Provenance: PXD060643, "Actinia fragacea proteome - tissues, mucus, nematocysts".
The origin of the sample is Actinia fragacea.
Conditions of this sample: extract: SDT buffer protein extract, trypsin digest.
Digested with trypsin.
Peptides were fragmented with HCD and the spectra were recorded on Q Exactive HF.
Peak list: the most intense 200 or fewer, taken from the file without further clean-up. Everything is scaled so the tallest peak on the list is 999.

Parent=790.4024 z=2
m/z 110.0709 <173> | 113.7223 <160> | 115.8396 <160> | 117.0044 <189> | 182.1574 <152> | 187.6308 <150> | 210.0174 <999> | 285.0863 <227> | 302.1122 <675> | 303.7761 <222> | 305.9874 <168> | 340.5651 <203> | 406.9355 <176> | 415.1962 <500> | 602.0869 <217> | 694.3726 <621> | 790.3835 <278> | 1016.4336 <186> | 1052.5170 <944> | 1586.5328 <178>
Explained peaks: {"302.1122": "b2+", "415.1962": "b3+", "694.3726": "y6+", "1052.5170": "y10+"}
Best match: WDLISAEAPSLYSK, fairly high, 90%
PTMs: none
Theoretical neutral mass: 1578.7930 Da
Error: -1.7 ppm
Matched intensity: 42%
Bonds covered: 4 of 13
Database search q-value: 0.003
From protein: Uncharacterized protein LOC116290940 isoform X2 (LOC116290940, A0A6P8HMQ2)
Neutral mass: 1578.790 Da
Specificity: one end was not made by the enzyme
Residues the ladder does not order: W1-D2, S5-A8, P9-K14